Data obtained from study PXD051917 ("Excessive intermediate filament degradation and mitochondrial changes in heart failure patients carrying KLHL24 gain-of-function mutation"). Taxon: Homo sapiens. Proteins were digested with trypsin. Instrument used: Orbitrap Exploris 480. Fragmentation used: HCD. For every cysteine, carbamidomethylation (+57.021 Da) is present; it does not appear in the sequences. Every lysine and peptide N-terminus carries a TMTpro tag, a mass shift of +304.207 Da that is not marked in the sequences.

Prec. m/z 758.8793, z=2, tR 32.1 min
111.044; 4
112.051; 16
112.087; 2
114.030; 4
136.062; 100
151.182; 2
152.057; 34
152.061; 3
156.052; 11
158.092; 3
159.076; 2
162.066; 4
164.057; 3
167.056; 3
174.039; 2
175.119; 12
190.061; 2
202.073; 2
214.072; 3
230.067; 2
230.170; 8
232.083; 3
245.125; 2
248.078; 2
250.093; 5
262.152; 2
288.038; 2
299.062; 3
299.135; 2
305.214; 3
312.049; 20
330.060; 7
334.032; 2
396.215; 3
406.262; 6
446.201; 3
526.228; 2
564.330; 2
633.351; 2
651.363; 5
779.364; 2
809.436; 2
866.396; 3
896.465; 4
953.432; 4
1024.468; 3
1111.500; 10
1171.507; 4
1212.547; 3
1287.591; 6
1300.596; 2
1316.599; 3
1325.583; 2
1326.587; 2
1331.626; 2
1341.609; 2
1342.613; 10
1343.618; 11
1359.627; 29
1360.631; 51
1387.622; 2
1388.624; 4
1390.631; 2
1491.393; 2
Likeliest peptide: TSASSASASNSSR
Confidence: 0.90
Elemental formula: C52[13C]7H102N18[15N]2O26
Intensity explained: 15%
Assignments: 175.119 = y1, 1111.500 = y12, 406.262 = b1, 651.363 = b4, 896.465 = b7, 953.432 = y10, 158.092 = y1-NH3, 305.214 = tag ion, 866.396 = y9, 1024.468 = y11, 446.201 = y4-NH3, 564.330 = b3, 245.125 = y2-NH3, 262.152 = y2, 779.364 = y8, 809.436 = b6, 112.087 = immonium R-NH3, 633.351 = b4-H2O